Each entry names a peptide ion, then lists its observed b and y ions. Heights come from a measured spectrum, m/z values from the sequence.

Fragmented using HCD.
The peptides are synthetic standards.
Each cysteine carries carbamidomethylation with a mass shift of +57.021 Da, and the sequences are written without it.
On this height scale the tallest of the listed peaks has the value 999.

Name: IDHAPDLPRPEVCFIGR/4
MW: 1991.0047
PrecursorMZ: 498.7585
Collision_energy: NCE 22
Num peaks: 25
173.116 50 y3^2
232.140 333 y2
246.650 83 y4^2
325.151 83 b6^2
326.665 183 y5^2
345.224 516 y3
366.177 33 b3
381.693 83 b7^2
410.885 67 y10^3
414.547 50 b11^3
437.214 117 b4
447.570 33 b12^3
492.293 833 y4
500.914 67 b13^3
556.796 17 b10^2
615.824 682 y10^2
621.317 516 b11^2
626.981 50 y16^3
649.294 216 b6
652.324 200 y5
670.852 999 b12^2
672.366 50 y11^2
750.867 333 b13^2
762.378 50 b7
824.401 166 b14^2

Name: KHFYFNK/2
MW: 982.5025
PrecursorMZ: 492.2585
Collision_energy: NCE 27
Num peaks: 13
147.113 110 y1
261.156 90 y2
266.161 130 b2
408.224 70 y3
413.230 70 b3
419.206 20 b6^2
428.211 999 y6^2
571.287 150 y4
576.293 40 b4
718.356 490 y5
723.361 50 b5
837.404 100 b6
855.415 509 y6

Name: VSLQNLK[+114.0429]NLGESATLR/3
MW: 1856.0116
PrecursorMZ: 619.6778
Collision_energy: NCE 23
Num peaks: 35
175.119 30 y1
187.108 160 b2
288.203 20 y2
300.192 20 b3
338.685 10 y6^2
367.196 10 y7^2
389.251 90 y3
423.738 70 y8^2
428.250 110 b4
449.261 50 b7^2
460.288 130 y4
480.759 110 y9^2
506.283 100 b8^2
542.293 70 b5
547.320 370 y5
562.825 240 b9^2
591.336 60 b10^2
601.828 360 y10^2
655.377 160 b6
655.857 100 b11^2
658.370 160 y11^2
676.362 230 y6
699.373 40 b12^2
715.392 390 y12^2
733.384 999 y7
734.891 20 b13^2
779.421 280 y13^2
785.415 20 b14^2
835.963 370 y14^2
846.468 120 y8
879.479 320 y15^2
897.515 90 b7
960.511 150 y9
1011.558 50 b8
1124.642 20 b9

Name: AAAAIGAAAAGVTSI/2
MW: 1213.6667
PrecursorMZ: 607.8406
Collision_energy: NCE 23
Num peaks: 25
132.102 200 y1
143.081 90 b2
214.119 250 b3
219.134 999 y2
285.156 719 b4
320.182 579 y3
398.240 669 b5
419.250 40 y4
455.261 190 b6
476.271 150 y5
526.298 340 b7
547.309 210 y6
597.336 290 b8
618.346 210 y7
668.373 340 b9
689.383 250 y8
739.410 270 b10
760.420 50 y9
796.431 250 b11
817.441 310 y10
895.500 370 b12
930.525 130 y11
996.547 220 b13
1001.563 40 y12
1083.579 20 b14